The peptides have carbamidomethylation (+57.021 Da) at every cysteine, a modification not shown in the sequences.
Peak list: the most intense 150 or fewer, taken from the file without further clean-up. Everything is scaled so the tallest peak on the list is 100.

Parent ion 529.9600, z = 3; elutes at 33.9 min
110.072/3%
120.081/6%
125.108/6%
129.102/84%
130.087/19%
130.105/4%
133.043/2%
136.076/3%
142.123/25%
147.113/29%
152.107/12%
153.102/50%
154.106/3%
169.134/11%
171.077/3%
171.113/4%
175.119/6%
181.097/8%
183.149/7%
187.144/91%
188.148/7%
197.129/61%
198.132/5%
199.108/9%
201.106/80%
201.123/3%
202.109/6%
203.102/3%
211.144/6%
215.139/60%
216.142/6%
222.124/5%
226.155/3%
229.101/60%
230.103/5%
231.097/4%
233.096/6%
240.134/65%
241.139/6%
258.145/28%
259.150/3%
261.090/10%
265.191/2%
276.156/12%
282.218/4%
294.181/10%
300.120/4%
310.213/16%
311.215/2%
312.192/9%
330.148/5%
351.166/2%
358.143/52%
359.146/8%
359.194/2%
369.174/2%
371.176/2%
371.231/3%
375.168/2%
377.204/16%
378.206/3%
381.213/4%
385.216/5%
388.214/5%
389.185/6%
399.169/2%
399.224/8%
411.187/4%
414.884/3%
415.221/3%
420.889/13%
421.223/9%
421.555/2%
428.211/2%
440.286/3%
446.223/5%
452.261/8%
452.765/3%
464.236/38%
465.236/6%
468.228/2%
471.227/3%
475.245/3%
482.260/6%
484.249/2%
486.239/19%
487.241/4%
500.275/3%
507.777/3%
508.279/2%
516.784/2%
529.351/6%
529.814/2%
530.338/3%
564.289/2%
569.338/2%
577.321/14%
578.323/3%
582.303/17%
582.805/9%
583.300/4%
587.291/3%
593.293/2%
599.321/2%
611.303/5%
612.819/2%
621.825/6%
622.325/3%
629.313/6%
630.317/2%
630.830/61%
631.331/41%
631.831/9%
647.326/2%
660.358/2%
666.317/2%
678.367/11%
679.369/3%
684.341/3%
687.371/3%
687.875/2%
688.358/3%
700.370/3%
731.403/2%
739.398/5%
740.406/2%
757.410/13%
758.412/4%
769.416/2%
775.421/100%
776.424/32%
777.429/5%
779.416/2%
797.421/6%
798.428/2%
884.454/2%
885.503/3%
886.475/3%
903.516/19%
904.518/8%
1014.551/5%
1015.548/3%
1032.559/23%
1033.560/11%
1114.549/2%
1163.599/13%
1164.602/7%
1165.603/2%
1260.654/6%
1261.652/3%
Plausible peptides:
1) LTIPMEKPTISTEK [high]
Modified residues: none
Chemical formula: C70H122N16O23S
Calculated monoisotopic mass: 1586.8589 Da
Matched intensity: 80%
Bond coverage: 12 of 13
Observed mass: 1586.858 Da
Order taken from the database: L1-T2
Ion assignments:
mz,ion
147.113,y1
276.156,y2
377.204,y3
464.236,y4
577.321,y5
678.367,y6
775.421,y7
388.214,y7(2+)
903.516,y8
452.261,y8(2+)
1032.559,y9
516.784,y9(2+)
1163.599,y10
582.303,y10(2+)
1260.654,y11
630.830,y11(2+)
420.889,y11(3+)
687.371,y12(2+)
215.139,b2
129.102,y1-18
130.087,y1-17
258.145,y2-18
359.194,y3-18
446.223,y4-18
660.358,y6-18
757.410,y7-18
885.503,y8-18
1014.551,y9-18
507.777,y9-18(2+)
621.825,y11-18(2+)
197.129,b2-18
310.213,b3-18
187.144,a2
171.113,int(PT-28)
181.097,int(PT-18)
183.149,int(IP-28)
199.108,int(PT)
201.106,int(PM-28)
201.123,int(IS)
203.102,int(TE-28)
211.144,int(IP)
226.155,int(KP)
229.101,int(PM)
231.097,int(TE)
233.096,int(ME-28)
261.090,int(ME)
294.181,int(TIP-18)
312.192,int(TIP)
358.143,int(PME)
371.176,int(MEK-18)
389.185,int(MEK)
399.224,int(PTIS)
440.286,int(KPTI)
471.227,int(IPME)
486.239,int(PMEK)
500.275,int(PTIST)
629.313,int(PTISTE)
684.341,int(PMEKPT)
130.105,y1-18 isotope
188.148,a2 isotope
198.132,b2-18 isotope
202.109,int(PM-28) isotope
216.142,b2 isotope
230.103,int(PM) isotope
259.150,y2-18 isotope
311.215,b3-18 isotope
359.146,int(PME) isotope
378.206,y3 isotope
421.223,y11(3+) isotope
421.555,y11(3+) 2nd isotope
452.765,y8(2+) isotope
465.236,y4 isotope
487.241,int(PMEK) isotope
508.279,y9-18(2+) isotope
578.323,y5 isotope
582.805,y10(2+) isotope
622.325,y11-18(2+) isotope
630.317,int(PTISTE) isotope
631.331,y11(2+) isotope
631.831,y11(2+) 2nd isotope
679.369,y6 isotope
687.875,y12(2+) isotope
758.412,y7-18 isotope
776.424,y7 isotope
777.429,y7 2nd isotope
904.518,y8 isotope
1015.548,y9-18 isotope
1033.560,y9 isotope
1164.602,y10 isotope
1165.603,y10 2nd isotope
1261.652,y11 isotope

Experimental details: The spectra were recorded with HCD fragmentation. Origin: chemical peptide synthesis.